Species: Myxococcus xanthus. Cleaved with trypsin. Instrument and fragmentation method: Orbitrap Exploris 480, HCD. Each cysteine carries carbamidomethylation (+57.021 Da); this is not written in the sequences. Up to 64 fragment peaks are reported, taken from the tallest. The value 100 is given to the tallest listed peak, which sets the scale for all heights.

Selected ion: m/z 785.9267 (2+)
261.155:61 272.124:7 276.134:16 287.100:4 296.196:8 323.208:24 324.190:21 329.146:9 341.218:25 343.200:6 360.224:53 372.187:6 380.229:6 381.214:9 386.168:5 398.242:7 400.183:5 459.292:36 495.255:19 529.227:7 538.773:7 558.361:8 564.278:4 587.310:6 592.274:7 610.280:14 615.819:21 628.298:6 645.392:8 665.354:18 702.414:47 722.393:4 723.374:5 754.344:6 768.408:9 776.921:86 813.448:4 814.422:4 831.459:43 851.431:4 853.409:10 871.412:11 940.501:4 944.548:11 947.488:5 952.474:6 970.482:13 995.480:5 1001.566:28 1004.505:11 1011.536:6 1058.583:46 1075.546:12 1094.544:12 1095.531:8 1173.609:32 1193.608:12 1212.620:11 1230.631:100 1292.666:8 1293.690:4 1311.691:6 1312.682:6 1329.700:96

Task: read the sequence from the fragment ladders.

The neutral mass is 1569.839 Da for the 2+ precursor at m/z 785.9267.

Reading from the C-terminal end, the y series starts at water plus a proton (19.018):
y2 261.155: +242.137 = a gap that fits E + L/I, or K + N (order open)
y3 360.224: +99.069 = V
y4 459.292: +99.068 = V
y5 558.361: +99.069 = V
y6 645.392: +87.031 = S
y7 702.414: +57.022 = G
y8 831.459: +129.045 = E
y9 944.548: +113.089 = L/I
y10 1001.566: +57.018 = G
y11 1058.583: +57.017 = G
y12 1173.609: +115.026 = a gap consistent with D
y13 1230.631: +57.022 = G
y14 1329.700: +99.069 = V
From: last y ion; to: whole peptide (MH+); difference: 241.15 = a gap that fits L/I + Q (order open)

Take a proton (1.007) as the start and read the b series from the N-terminus:
b? 341.218: +340.211 = an unresolved gap
b? 398.242: +57.024 = G

These singly charged ions give only part of the sequence: {241.15}VG{115.026}GGLEGSVVV{242.137}. L is written for L/I.

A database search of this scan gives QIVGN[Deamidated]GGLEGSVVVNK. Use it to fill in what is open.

QI accounts for the 241.15 gap (calc. 241.143).
N[Deamidated] accounts for the 115.026 gap (calc. 115.027).
NK accounts for the 242.137 gap (calc. 242.138).
The whole peptide comes to 1569.836 Da, against 1569.839 measured.

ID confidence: 0.99
Labelled peaks:
mz,ion
261.155,y2
360.224,y3
459.292,y4
558.361,y5
645.392,y6
702.414,y7
831.459,y8
944.548,y9
1001.566,y10
1058.583,y11
1173.609,y12
587.310,y12++
1230.631,y13
615.819,y13++
1329.700,y14
665.354,y14++
341.218,b3
398.242,b4
343.200,y3-NH3
813.448,y8-H2O
1212.620,y13-H2O
1311.691,y14-H2O
1312.682,y14-NH3
323.208,b3-H2O
324.190,b3-NH3
380.229,b4-H2O
381.214,b4-NH3
495.255,b5-H2O
610.280,b7-NH3
723.374,b8-NH3
851.431,b9-H2O
995.480,b11-H2O
1094.544,b12-H2O
1095.531,b12-NH3
1193.608,b13-H2O
776.921,precursor-H2O++
272.124,int VGN[Deamidated]
287.100,int GN[Deamidated]GG
329.146,int VGN[Deamidated]G